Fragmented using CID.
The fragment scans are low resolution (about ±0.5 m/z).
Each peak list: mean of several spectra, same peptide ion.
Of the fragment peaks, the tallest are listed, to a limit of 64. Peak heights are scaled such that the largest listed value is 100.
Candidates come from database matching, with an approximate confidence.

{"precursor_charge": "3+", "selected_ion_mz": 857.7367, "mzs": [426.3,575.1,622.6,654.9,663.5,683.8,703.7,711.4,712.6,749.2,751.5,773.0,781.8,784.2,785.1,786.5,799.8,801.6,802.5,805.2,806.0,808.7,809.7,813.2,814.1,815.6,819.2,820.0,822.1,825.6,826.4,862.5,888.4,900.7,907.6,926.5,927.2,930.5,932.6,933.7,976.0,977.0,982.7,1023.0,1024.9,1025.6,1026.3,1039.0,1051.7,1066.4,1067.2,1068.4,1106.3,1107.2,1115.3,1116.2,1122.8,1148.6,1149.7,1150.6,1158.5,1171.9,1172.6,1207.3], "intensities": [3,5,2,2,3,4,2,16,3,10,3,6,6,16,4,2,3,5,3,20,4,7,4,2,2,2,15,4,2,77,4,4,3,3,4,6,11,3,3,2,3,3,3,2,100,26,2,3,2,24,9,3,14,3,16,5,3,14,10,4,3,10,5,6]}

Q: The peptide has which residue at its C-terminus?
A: The residue is lysine (K).

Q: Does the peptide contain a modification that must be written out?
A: Yes, this peptide has phosphorylation on T5.

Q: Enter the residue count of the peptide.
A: Peptide length = 22 residues.

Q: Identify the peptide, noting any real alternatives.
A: ASALT[Phospho]PVEGVRFDPYSYSWFAK
P(correct): 98%
Other contenders: none in contention

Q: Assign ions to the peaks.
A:
426.3  b5-H3PO4+
654.9  b12++
663.5  b13-H3PO4++
751.5  b8-H3PO4+
784.2  y12++
805.2  y20+++
907.6  b10-H3PO4+
926.5  y15++
976.0  y16++
1024.9  y17++
1066.4  y18-H3PO4++
1106.3  y18-H2O++
1115.3  y18++
1148.6  y9+
1149.7  y9+ iso1
1171.9  y19++

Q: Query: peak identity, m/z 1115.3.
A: Assignment for m/z 1115.3: y18++, i.e. the last 18 residues (TPVEGVRFDPYSYSWFAK), charge 2+.

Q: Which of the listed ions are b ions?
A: b12.

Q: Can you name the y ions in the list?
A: y9, y12, y15, y16, y17, y18, y19 and y20.

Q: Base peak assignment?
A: That peak, m/z 1024.9, is y17++: the last 17 residues (PVEGVRFDPYSYSWFAK), charge 2+.